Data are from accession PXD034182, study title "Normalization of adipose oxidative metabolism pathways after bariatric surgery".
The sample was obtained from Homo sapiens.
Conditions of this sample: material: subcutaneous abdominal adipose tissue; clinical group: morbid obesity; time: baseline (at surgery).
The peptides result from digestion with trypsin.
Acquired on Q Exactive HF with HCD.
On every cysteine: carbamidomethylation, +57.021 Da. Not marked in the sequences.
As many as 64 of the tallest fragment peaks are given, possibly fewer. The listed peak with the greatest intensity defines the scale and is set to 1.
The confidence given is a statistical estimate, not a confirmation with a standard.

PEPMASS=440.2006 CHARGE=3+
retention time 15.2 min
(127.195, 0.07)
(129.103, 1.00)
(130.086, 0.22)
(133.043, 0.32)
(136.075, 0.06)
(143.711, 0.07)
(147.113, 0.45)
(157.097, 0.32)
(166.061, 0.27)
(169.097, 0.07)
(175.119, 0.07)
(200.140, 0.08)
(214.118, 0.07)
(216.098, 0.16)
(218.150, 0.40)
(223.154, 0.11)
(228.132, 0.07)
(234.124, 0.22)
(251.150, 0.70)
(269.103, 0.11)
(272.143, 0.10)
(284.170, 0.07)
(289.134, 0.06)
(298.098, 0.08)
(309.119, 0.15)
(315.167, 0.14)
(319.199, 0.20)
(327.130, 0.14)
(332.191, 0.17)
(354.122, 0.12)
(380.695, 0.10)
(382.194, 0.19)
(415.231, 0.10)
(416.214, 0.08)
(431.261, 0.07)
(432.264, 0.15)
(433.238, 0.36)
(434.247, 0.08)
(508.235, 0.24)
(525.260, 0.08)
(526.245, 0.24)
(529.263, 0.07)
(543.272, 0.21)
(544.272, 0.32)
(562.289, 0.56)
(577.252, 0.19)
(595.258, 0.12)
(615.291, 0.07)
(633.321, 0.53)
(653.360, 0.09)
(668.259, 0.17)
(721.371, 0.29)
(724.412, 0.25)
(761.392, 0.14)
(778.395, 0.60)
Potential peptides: {"IHMGSCAENTAK": "confident"}
Modified residues: only the fixed ones
Elemental formula: C52H87N17O19S2
Monoisotopic mass: 1317.5806 Da
Bond coverage: 9 of 11
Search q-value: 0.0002
Protein: Acetyl-CoA acetyltransferase, mitochondrial (ACAT1, P24752)
Observed mass: 1317.580 Da
Stretches of unproven order: I1-H2, G4-S5
What each peak is:
147.11 y1
218.15 y2
319.20 y3
433.24 y4
562.29 y5
633.32 y6
251.15 b2
382.19 b3
526.25 b5
129.10 y1-18
130.09 y1-17
200.14 y2-18
415.23 y4-18
416.21 y4-17
544.27 y5-18
508.24 b5-18
668.26 b6-18
223.15 a2
216.10 int NT
133.04 Imm-C(cam)